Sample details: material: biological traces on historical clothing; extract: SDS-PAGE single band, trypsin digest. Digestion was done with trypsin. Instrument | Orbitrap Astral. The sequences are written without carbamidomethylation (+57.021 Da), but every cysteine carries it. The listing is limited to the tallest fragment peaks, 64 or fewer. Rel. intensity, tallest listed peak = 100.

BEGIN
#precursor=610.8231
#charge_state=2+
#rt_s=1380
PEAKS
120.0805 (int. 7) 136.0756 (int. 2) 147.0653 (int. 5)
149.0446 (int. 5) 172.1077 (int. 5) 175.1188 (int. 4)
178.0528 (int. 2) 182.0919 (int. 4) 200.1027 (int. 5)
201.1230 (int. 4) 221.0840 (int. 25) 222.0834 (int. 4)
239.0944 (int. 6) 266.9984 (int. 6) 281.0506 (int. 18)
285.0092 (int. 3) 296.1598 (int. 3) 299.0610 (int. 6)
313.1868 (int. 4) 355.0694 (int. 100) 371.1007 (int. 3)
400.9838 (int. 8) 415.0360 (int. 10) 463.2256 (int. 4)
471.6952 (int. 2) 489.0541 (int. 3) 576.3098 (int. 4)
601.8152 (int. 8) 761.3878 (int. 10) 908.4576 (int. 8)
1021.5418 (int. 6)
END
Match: QALFGQLSSNR - firm
Elemental formula: C52H85N17O17 | Monoisotopic mass: 1219.6309 Da | Explained intensity: 25% | Cleavages seen: 6 of 10 | Residues the ladder does not order: Q1-A2, G5-Q6, S8-N10
Fragment annotation: 175.1188 = y1+; 463.2256 = y4+; 576.3098 = y5+; 761.3878 = y7+; 908.4576 = y8+; 1021.5418 = y9+; 200.1027 = b2+; 313.1868 = b3+; 182.0919 = b2-H2O+; 296.1598 = b3-NH3+; 172.1077 = a2+; 601.8152 = parent-H2O++; 120.0805 = imm(F)